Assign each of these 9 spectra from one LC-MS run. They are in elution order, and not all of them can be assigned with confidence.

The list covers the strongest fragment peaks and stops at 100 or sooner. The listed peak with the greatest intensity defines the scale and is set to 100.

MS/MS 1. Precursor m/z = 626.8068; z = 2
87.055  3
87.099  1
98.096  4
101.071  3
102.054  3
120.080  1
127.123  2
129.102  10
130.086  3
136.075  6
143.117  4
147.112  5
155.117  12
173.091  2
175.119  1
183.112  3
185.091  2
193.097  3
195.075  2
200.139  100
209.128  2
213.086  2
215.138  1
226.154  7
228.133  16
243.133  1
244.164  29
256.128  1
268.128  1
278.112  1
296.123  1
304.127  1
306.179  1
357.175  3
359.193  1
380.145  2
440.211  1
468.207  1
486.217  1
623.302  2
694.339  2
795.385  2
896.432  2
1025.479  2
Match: (cam)-GLETTATYDPK - 70%
Ion assignments: 200.14 [a2]; 244.16 [y2]; 228.13 [b2]; 129.10 [y1-H2O]; 226.15 [y2-H2O]; 136.08 [immonium Y]; 147.11 [y1]; 357.18 [b3]; 130.09 [y1-NH3]; 87.06 [a1]; 102.05 [immonium E]; 213.09 [DP internal]; 896.43 [y8]; 623.30 [y5]; 380.15 [TYD internal]; 694.34 [y6]; 185.09 [DP-CO internal]; 1025.48 [y9]; 173.09 [TA internal]; 795.39 [y7]; 359.19 [y3]; 215.14 [LE-CO internal]; 243.13 [LE internal]; 440.21 [b4-H2O]

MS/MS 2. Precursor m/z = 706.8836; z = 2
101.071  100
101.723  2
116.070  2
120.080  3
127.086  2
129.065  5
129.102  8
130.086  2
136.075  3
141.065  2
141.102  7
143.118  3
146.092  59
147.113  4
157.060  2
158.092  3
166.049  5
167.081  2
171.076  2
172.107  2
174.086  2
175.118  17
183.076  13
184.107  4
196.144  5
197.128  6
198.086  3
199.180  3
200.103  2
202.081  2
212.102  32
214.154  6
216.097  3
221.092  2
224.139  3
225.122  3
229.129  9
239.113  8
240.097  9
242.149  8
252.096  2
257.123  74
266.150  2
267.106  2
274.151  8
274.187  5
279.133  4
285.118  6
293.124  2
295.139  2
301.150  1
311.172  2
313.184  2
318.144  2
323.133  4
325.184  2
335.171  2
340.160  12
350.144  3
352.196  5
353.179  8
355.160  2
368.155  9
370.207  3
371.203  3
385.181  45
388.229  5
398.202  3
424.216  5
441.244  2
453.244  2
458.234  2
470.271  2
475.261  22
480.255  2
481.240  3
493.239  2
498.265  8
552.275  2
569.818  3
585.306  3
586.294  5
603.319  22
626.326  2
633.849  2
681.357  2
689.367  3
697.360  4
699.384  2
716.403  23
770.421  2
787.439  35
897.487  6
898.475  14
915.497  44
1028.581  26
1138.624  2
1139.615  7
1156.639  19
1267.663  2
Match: (cam)-AQQIQALQSNVR - 80%
Ion assignments: 101.07 [a1]; 257.12 [b2]; 385.18 [b3]; 915.50 [y8]; 787.44 [y7]; 1028.58 [y9]; 716.40 [y6]; 475.26 [y4]; 603.32 [y5]; 1156.64 [y10]; 175.12 [y1]; 898.48 [y8-NH3]; 368.16 [b3-NH3]; 229.13 [a2]; 240.10 [b2-NH3]; 242.15 [QI internal]; 498.27 [b4]; 239.11 [b2-H2O]; 1139.62 [y10-NH3]; 214.15 [QI-CO internal]; 897.49 [y8-H2O]; 388.23 [y3]; 274.19 [y2]; 129.07 [b1]; 586.29 [y5-NH3]; 697.36 [b6]; 370.21 [QQI internal]; 198.09 [QS-H2O internal]; 158.09 [y1-NH3]; 569.82 [y10-H2O²⁺]; 371.20 [y3-NH3]; 481.24 [b4-NH3]; 585.31 [y5-H2O]; 216.10 [QS internal]; 633.85 [y11-H2O²⁺]; 172.11 [QA-CO internal]; 313.18 [IQA internal]; 1138.62 [y10-H2O]; 458.23 [y4-NH3]; 470.27 [a4]; 202.08 [SN internal]; 1267.66 [y11-NH3]; 174.09 [SN-CO internal]; 626.33 [b5]; 200.10 [QA internal]; 480.26 [b4-H2O]; 441.24 [QIQA internal]; 301.15 [SNV internal]

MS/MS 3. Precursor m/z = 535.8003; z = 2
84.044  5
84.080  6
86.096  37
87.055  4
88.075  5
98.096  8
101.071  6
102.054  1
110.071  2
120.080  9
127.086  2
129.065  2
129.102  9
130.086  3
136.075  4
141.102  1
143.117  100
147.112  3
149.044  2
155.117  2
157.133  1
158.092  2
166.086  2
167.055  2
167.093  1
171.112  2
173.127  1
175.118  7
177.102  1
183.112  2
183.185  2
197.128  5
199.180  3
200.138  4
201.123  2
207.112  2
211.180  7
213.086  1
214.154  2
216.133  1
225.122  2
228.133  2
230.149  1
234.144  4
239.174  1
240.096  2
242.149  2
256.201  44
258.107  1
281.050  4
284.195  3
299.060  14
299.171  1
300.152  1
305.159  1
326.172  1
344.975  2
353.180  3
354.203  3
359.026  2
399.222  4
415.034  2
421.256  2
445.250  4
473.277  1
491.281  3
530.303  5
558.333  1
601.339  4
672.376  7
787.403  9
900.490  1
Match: (cam)-LLDAAGANLR - 75%
Ion assignments: 143.12 [a1]; 256.20 [a2]; 86.10 [immonium L/I]; 787.40 [y8]; 175.12 [y1]; 672.38 [y7]; 101.07 [AG-CO internal]; 530.30 [y5]; 601.34 [y6]; 87.06 [immonium N]; 399.22 [b3]; 200.14 [NL-CO internal]; 284.20 [b2]; 171.11 [b1]; 129.07 [AG internal]; 228.13 [NL internal]; 158.09 [y1-NH3]; 258.11 [DAA internal]; 473.28 [y4]; 299.17 [ANL internal]; 900.49 [y9]; 300.15 [LDA internal]

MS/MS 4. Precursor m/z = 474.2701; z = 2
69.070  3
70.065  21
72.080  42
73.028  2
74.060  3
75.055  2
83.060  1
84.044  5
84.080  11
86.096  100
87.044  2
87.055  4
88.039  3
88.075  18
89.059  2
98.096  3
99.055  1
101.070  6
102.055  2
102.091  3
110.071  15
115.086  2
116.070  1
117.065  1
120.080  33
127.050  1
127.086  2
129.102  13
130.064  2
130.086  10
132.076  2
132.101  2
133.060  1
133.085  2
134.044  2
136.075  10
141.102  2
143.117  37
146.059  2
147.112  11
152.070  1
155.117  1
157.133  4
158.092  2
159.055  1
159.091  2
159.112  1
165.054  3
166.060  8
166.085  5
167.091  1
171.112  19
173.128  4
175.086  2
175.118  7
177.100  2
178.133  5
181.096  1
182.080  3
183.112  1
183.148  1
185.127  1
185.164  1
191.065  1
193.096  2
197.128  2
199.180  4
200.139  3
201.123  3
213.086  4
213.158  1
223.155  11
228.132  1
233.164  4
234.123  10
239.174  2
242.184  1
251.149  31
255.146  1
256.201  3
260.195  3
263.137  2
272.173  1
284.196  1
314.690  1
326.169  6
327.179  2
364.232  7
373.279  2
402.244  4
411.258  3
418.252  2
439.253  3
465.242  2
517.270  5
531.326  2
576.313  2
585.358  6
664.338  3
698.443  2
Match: VAIFDINR - 40%
Ion assignments: 86.10 [immonium L/I]; 72.08 [immonium V]; 143.12 [a2]; 120.08 [immonium F]; 171.11 [b2]; 175.12 [y1]; 517.27 [y4]; 87.06 [immonium N]; 157.13 [AI-CO internal]; 402.24 [y3]; 200.14 [IN-CO internal]; 664.34 [y5]; 88.04 [immonium D]; 256.20 [a3]; 158.09 [y1-NH3]; 228.13 [IN internal]; 284.20 [b3]; 185.13 [AI internal]

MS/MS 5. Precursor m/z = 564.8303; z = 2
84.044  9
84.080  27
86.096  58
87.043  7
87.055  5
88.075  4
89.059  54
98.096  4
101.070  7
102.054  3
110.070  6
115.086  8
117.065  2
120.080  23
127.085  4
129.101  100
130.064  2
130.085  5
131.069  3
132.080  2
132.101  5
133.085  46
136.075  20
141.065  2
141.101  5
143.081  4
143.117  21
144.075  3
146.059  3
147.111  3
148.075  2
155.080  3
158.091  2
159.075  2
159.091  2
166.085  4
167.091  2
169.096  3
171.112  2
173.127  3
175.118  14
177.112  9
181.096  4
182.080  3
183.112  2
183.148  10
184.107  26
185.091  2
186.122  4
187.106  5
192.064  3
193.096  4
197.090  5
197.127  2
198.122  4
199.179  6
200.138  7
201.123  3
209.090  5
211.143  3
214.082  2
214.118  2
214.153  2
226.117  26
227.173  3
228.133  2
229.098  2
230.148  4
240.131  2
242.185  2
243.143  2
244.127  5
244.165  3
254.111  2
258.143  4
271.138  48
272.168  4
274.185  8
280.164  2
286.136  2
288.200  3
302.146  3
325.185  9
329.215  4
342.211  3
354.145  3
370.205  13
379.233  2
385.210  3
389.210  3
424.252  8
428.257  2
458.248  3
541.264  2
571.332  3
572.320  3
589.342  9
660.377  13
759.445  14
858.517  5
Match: (cam)-VNVVAPGFIR - 70%
Ion assignments: 129.10 [a1]; 86.10 [immonium L/I]; 271.14 [b2]; 226.12 [APG internal]; 120.08 [immonium F]; 175.12 [y1]; 759.45 [y7]; 660.38 [y6]; 370.21 [b3]; 589.34 [y5]; 325.19 [VAPG internal]; 87.06 [immonium N]; 858.52 [y8]; 572.32 [y5-NH3]; 288.20 [y2]; 342.21 [a3]; 302.15 [PGF internal]; 158.09 [y1-NH3]; 243.14 [a2]; 254.11 [b2-NH3]

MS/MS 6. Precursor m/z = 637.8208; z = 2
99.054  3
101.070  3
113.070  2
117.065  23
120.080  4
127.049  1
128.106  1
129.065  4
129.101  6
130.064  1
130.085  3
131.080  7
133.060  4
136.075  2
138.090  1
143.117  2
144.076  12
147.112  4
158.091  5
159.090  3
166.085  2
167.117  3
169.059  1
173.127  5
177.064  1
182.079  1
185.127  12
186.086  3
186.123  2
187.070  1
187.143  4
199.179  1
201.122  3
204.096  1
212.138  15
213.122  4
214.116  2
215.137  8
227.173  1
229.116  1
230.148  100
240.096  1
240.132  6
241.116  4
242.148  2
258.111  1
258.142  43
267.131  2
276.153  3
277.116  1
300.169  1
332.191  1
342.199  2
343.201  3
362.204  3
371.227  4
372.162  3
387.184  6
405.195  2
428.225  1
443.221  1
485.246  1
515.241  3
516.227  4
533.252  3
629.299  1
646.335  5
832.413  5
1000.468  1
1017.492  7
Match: (cam)-SLGQWLQEEK - 65%
Ion assignments: 230.15 [a2]; 258.14 [b2]; 117.07 [a1]; 1017.49 [y8]; 129.10 [y1-H2O]; 240.13 [b2-H2O]; 387.18 [y3-H2O]; 158.09 [GQ-CO internal]; 646.34 [y5]; 832.41 [y6]; 147.11 [y1]; 516.23 [y4-NH3]; 130.09 [y1-NH3]; 533.25 [y4]; 159.09 [immonium W]; 276.15 [y2]; 186.09 [GQ internal]; 515.24 [y4-H2O]; 372.16 [GQW internal]; 101.07 [immonium Q]; 405.20 [y3]; 242.15 [LQ internal]; 443.22 [b4]; 485.25 [LGQW internal]; 629.30 [b5]; 428.23 [QWL internal]; 300.17 [WL internal]; 1000.47 [y8-NH3]

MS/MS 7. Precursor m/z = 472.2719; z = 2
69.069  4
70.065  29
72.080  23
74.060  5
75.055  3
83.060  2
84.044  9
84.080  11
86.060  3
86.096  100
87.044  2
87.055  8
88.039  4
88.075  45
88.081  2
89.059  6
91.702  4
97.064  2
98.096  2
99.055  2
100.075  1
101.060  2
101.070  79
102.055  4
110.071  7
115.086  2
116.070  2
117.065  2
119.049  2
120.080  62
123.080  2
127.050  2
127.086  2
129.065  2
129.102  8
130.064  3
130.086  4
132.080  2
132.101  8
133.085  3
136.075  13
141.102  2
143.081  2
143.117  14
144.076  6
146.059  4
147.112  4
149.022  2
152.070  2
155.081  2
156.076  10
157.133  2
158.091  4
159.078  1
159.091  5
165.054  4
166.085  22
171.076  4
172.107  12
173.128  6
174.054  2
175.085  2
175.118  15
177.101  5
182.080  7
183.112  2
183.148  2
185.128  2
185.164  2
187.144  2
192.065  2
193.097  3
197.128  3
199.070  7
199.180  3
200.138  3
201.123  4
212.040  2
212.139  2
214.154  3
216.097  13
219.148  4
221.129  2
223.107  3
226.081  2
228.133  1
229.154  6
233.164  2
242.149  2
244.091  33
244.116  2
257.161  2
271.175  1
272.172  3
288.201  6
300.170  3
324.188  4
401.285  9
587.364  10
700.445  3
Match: (cam)-ADIWLIR - 70%
Ion assignments: 86.10 [immonium L/I]; 101.07 [a1]; 244.09 [b2]; 175.12 [y1]; 216.10 [a2]; 587.36 [y4]; 401.29 [y3]; 288.20 [y2]; 159.09 [immonium W]; 88.04 [immonium D]; 158.09 [y1-NH3]; 700.45 [y5]; 226.08 [b2-H2O]; 129.07 [b1]; 271.18 [y2-NH3]

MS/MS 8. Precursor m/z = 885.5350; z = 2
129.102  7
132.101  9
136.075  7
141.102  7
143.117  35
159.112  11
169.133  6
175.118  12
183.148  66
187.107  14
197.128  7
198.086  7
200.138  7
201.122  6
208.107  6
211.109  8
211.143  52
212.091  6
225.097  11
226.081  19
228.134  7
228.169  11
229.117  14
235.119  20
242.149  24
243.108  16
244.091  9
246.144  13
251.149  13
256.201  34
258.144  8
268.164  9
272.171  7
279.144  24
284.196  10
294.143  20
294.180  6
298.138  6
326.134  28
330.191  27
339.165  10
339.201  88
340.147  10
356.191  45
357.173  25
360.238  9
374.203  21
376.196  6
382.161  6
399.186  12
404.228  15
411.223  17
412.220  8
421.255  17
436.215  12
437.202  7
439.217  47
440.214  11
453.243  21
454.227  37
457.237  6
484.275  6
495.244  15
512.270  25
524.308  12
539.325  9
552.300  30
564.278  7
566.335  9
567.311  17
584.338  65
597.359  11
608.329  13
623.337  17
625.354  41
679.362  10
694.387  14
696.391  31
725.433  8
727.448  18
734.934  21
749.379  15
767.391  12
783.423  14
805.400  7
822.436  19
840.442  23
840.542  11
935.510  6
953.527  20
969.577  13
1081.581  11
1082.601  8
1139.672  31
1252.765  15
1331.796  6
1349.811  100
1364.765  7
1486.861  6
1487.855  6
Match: (cam)-LLHPLGIELPLQTLR - 55%
Ion assignments: 1349.81 [y12]; 143.12 [a1]; 256.20 [a2]; 1139.67 [y10]; 734.93 [y13-H2O²⁺]; 727.45 [y6]; 421.26 [b3]; 1252.77 [y11]; 969.58 [y8]; 175.12 [y1]; 840.54 [y7]; 284.20 [b2]; 1487.86 [y13+i]; 1486.86 [y13]; 1331.80 [y12-H2O]

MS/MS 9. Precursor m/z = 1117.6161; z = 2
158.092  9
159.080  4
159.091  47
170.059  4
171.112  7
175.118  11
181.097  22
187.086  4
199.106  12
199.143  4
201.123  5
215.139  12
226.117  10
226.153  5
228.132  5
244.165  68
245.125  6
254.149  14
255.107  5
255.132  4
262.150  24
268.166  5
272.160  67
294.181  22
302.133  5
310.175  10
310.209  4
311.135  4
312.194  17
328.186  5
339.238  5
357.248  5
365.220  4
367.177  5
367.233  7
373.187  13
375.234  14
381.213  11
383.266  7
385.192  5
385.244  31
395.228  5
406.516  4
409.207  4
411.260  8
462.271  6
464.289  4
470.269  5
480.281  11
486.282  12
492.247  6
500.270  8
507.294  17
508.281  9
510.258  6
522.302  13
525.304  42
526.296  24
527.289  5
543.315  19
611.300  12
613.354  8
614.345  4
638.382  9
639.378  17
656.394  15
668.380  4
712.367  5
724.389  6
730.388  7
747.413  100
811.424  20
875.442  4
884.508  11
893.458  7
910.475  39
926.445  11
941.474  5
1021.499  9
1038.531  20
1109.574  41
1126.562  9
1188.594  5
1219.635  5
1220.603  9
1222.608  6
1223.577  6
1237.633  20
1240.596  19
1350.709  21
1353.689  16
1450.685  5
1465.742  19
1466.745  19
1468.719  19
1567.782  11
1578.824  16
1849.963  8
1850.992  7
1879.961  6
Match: (cam)-TLLTGLLDLQAQYPQFISR - 70%
Ion assignments: 747.41 [y6]; 244.17 [a2]; 272.16 [b2]; 525.30 [b5-H2O]; 1109.57 [y9]; 910.48 [y7]; 385.24 [b3]; 262.15 [y2]; 1350.71 [y11]; 1237.63 [y10]; 1038.53 [y8]; 1466.75 [y12+i]; 1465.74 [y12]; 543.32 [b5]; 1578.82 [y13]; 656.39 [b6]; 375.23 [y3]; 254.15 [b2-H2O]; 522.30 [y4]; 373.19 [PQF internal]; 215.14 [LT internal]; 175.12 [y1]; 884.51 [b8]; 226.12 [PQ internal]; 1220.60 [y10-NH3]; 158.09 [y1-NH3]; 1021.50 [y8-NH3]; 638.38 [b6-H2O]; 1849.96 [y16]; 367.23 [b3-H2O]; 730.39 [y6-NH3]; 893.46 [y7-NH3]; 171.11 [GL internal]; 245.13 [y2-NH3]; 357.25 [a3]; 201.12 [IS internal]

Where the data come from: Protein digestion was performed with trypsin. The technique used to fragment the peptides was HCD.